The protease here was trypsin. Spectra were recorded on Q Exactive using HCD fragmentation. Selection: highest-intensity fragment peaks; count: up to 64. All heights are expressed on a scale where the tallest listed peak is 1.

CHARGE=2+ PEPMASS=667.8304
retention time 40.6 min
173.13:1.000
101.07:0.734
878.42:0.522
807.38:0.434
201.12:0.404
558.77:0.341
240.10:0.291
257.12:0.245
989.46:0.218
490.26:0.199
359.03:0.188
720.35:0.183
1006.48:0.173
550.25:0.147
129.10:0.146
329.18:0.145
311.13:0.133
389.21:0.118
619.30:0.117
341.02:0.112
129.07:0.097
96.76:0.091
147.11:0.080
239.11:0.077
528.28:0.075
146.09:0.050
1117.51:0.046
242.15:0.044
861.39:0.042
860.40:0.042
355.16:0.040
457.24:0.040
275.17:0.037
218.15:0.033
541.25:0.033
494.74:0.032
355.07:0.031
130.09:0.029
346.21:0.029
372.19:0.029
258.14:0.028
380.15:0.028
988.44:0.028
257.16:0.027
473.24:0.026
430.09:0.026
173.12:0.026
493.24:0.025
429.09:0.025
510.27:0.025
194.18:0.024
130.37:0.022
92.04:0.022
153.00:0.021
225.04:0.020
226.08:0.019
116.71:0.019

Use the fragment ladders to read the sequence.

The precursor at m/z 667.8304 with charge 2+ has a neutral mass of 1333.646 Da.

Start at 19.018 (water plus a proton) and follow the y series from the C-terminus:
y1 147.11: +128.09 = K
y2 275.17: +128.06 = Q
y3 389.21: +114.04 = N
y4 490.26: +101.05 = T
y5 619.30: +129.04 = E
y6 720.35: +101.05 = T
y7 807.38: +87.03 = S
y8 878.42: +71.04 = A
y9 1006.48: +128.06 = Q
From the final y ion to the whole peptide (MH+): 328.17 = an unread stretch

b ions: N-terminus first, starting mass one proton (1.007):
b2 201.12: +200.11 = possibly L/I + S, or T + V (order not shown)
b3 329.18: +128.06 = Q
b4 457.24: +128.06 = Q
b5 528.28: +71.04 = A

From these steps alone: <200.11>QQASTETNQK.

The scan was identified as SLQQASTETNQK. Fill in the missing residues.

200.11 Da is SL, whose residues add up to 200.116.
Whole peptide: calculated 1333.647 Da, measured 1333.646.

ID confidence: almost certain
Fragment annotation: 147.11 = y1; 275.17 = y2; 389.21 = y3; 490.26 = y4; 619.30 = y5; 720.35 = y6; 807.38 = y7; 878.42 = y8; 1006.48 = y9; 201.12 = b2; 329.18 = b3; 457.24 = b4; 528.28 = b5; 129.10 = y1-H2O; 130.09 = y1-NH3; 257.16 = y2-H2O; 258.14 = y2-NH3; 372.19 = y3-NH3; 473.24 = y4-NH3; 860.40 = y8-H2O; 861.39 = y8-NH3; 989.46 = y9-NH3; 494.74 = y9-H2O 2+; 1117.51 = y10-NH3; 558.77 = y10-H2O 2+; 510.27 = b5-H2O; 173.13 = a2; 242.15 = LQ internal; 257.12 = QQ internal; 101.07 = Q immonium